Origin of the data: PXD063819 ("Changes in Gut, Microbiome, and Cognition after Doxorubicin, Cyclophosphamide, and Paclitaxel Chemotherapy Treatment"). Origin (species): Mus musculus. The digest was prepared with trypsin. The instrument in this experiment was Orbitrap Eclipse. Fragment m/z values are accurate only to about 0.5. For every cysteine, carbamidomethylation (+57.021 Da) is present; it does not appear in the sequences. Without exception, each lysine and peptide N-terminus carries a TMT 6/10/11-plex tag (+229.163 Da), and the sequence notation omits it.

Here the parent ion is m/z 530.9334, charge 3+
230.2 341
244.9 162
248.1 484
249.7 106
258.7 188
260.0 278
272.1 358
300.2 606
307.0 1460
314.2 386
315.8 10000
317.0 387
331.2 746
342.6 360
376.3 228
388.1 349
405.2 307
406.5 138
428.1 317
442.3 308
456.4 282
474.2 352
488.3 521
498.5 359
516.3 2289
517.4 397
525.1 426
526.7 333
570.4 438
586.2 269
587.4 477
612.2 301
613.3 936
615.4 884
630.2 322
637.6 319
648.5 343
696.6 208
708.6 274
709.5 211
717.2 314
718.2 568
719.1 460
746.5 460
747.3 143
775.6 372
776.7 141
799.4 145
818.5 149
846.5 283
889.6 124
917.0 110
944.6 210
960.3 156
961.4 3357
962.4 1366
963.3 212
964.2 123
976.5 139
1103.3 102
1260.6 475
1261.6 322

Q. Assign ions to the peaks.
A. 331.2 is y2 +RR | 315.8 is y5++ +PSD | 976.5 is y8 +CAD | 388.1 is b2 +GT | 516.3 is b3 +Q | 615.4 is b4 +V | 846.5 is b6 +CA | 961.4 is b7 +D | 1260.6 is b10 +PSD | 314.2 is y2-NH3 | 613.3 is y5-NH3 | 488.3 is a3 | 587.4 is a4 | 517.4 is b3 isotope | 962.4 is b7 isotope | 1261.6 is b10 isotope

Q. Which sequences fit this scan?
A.
#1 GTQVCADPSDRR (confidence 99%)

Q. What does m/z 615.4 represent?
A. mz=615.4; ion=b4; description=the first 4 residues (GTQV), charge 1+

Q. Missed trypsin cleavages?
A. 1, on the C-terminal side of R11.

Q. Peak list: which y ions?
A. y2, y5 and y8.

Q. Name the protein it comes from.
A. C-C motif chemokine 6 (Ccl6, P27784), residues 85 to 96.